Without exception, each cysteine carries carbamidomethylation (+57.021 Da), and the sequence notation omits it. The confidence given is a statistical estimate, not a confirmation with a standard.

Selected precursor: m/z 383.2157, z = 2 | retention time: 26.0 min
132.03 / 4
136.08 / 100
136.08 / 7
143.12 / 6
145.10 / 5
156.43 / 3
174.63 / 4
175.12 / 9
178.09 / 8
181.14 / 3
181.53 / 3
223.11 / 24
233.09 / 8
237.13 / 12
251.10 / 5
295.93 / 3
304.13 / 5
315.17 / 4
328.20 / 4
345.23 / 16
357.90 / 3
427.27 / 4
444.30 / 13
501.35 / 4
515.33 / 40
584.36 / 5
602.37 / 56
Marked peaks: 175.12 -> y1+, 345.23 -> y3+, 444.30 -> y4+, 515.33 -> y5+, 602.37 -> y6+, 251.10 -> b2+, 328.20 -> y3-NH3+, 427.27 -> y4-NH3+, 584.36 -> y6-H2O+, 233.09 -> b2-H2O+, 304.13 -> b3-H2O+, 223.11 -> a2+, 315.17 -> SAVG internal, 136.08 -> Imm-Y
Top candidate: YSAVGLR [0.99]
Elemental formula: C34H56N10O10
Theoretical neutral mass: 764.4181 Da
Error: -1.6 ppm
Bond coverage: 5 of 6
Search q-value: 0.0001
Taxon: Trichoplusia ni
Observed mass: 764.417 Da
Order not shown by the fragments: G5-L6

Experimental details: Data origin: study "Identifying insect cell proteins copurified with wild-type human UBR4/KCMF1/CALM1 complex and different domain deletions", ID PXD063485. Taxonomy: Trichoplusia ni. Experimental condition: strain: High Five cells; material: purified recombinant human UBR4/KCMF1/CALM1 complex with copurified insect proteins; extract: HisTrap affinity and size-exclusion purification. Proteins were cut into peptides with trypsin. For these measurements the instrument was Orbitrap Exploris 480 and fragmentation was done by HCD.